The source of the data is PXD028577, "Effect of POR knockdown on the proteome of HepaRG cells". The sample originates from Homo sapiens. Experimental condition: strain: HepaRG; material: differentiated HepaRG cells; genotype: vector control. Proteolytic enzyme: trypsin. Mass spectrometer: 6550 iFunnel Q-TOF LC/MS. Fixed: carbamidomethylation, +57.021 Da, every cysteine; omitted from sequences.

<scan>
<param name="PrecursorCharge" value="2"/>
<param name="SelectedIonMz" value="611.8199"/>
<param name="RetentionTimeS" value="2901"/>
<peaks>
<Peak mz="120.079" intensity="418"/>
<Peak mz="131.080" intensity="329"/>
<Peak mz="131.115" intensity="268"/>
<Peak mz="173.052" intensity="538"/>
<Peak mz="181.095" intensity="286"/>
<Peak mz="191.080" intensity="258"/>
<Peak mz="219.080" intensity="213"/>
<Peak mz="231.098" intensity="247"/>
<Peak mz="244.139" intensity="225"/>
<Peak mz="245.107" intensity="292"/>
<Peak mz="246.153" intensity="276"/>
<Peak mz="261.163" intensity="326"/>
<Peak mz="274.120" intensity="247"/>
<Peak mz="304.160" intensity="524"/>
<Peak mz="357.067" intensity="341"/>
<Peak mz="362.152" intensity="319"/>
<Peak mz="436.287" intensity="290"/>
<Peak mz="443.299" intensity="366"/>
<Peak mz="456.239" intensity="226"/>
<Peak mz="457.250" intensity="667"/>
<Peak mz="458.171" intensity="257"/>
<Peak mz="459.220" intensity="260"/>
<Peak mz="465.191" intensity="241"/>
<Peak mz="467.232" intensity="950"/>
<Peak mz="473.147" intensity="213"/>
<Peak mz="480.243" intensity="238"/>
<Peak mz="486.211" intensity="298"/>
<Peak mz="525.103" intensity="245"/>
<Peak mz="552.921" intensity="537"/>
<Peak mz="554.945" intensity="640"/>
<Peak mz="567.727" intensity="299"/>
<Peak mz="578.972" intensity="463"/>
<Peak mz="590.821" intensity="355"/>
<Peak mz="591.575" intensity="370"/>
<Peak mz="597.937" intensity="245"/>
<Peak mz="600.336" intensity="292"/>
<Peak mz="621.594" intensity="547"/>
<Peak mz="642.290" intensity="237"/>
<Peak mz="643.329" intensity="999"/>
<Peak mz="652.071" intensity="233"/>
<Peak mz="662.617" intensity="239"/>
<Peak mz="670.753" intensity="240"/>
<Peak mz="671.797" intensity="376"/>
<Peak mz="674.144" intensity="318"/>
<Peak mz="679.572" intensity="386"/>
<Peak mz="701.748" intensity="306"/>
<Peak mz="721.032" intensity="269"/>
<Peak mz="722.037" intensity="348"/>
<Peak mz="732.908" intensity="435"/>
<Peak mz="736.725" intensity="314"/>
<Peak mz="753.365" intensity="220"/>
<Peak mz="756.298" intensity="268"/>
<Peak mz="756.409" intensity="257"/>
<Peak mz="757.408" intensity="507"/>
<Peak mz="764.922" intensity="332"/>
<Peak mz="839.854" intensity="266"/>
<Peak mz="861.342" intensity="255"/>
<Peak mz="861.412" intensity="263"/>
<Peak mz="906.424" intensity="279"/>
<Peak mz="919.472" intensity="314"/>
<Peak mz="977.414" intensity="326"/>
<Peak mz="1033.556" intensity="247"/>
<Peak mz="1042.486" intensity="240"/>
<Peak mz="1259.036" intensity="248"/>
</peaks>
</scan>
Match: (carb)-FLYIWPNAR
Posterior probability: 0.85
Modifications: carbamylation on the N-terminus
Precursor error: -3.5 ppm
Share of listed intensity explained: 21%
Backbone bonds with an ion: 6 of 8
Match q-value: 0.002
Source protein: Methylcrotonoyl-CoA carboxylase beta chain, mitochondrial (MCCC2, Q9HCC0)
Species: Homo sapiens
Measured neutral mass: 1221.625 Da
Stretches of unproven order: P6-N7, A8-R9
Assigned peaks: y2+ (246.153), y4+ (457.250), y5+ (643.329), y6+ (756.409), y7+ (919.472), b1+ (191.080), b2+ (304.160), b3+ (467.232), imm. F (120.079)